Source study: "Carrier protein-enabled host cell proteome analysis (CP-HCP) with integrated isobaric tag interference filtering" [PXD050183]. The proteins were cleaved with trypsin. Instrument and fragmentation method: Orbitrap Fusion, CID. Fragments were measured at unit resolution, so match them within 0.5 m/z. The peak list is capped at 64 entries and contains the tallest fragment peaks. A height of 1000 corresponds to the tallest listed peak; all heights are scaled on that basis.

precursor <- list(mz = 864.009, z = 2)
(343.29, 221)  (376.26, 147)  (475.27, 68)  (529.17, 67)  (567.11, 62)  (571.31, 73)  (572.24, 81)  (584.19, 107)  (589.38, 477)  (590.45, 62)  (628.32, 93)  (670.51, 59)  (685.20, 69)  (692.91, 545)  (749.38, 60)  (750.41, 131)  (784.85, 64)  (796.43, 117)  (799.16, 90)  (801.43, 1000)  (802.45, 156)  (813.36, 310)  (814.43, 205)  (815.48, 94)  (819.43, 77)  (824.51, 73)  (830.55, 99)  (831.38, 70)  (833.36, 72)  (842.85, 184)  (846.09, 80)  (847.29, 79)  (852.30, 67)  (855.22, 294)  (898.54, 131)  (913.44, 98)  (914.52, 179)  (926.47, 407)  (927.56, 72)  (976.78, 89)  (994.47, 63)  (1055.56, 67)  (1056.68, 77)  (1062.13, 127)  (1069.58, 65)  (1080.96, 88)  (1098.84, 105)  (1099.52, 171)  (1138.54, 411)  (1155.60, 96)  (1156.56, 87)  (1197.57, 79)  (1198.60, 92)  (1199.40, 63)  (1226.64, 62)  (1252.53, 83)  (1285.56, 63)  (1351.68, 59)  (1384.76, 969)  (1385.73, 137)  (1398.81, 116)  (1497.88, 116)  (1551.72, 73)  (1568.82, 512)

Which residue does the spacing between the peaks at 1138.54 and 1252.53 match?
The gap is 113.99, which matches asparagine (N), residue mass 114.04.

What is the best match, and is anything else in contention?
{"(+229.16)-LPGMGQIPDNVK(+229.16)": 0.99}

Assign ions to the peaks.
b1 (343.29); y1 (376.26); y2 (475.27); y3-H2O (571.31); y3-NH3 (572.24); y3 (589.38); y3 13C (590.45); b4 (628.32); y11²⁺ (692.91); b6-NH3 (796.43); y5 (801.43); y5 13C (802.45); b6 (813.36); b6 13C (814.43); parent-H2O²⁺ (855.22); a7 (898.54); y6 (914.52); b7 (926.47); b7 13C (927.56); y8 (1099.52); b9 (1138.54); b10 (1252.53); b11 (1351.68); y11 (1384.76); y11 13C (1385.73)

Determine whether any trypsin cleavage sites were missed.
No, none.

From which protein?
Signal recognition particle protein (ffh, P0AGD9), residues 354 to 365.